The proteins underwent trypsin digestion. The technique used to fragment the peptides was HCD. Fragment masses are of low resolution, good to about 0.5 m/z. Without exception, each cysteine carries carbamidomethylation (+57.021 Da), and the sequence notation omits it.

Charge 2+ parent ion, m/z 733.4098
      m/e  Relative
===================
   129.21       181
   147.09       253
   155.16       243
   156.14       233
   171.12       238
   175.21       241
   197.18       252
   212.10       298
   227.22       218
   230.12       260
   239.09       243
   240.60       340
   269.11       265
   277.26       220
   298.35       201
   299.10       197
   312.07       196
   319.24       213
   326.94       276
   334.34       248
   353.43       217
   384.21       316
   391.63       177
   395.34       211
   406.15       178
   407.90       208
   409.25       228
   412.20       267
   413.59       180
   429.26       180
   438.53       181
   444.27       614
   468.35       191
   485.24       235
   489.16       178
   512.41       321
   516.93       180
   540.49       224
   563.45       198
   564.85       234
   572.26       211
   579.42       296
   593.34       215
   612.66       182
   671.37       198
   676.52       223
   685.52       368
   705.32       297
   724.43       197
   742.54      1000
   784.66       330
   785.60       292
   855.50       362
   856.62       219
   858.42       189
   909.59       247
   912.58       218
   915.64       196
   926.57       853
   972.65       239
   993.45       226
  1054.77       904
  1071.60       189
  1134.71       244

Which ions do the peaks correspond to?
y1 +R 175.21, y4 +PGD 444.27, y5 +Q 572.26, y6 +L 685.52, y7 +G 742.54, y8 +L 855.50, y9 +A 926.57, y10 +Q 1054.77, b2 +LG 171.12, b4 +AG 299.10, b5 +L 412.20, b6 +Q 540.49, b7-H2O 593.34, a6 512.41, y8+i 856.62

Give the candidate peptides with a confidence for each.
LGAGLQALGLQPGDR (confident, 99%)

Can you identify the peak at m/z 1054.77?
The peak at m/z 1054.77 is y10: the last 10 residues (QALGLQPGDR), charge 1+.

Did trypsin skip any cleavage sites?
Zero.

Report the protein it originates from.
Medium-chain fatty acid--CoA ligase (DR_2507, Q9RRI3), residues 87 to 101.

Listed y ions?
y1, y4, y5, y6, y7, y8, y9 and y10.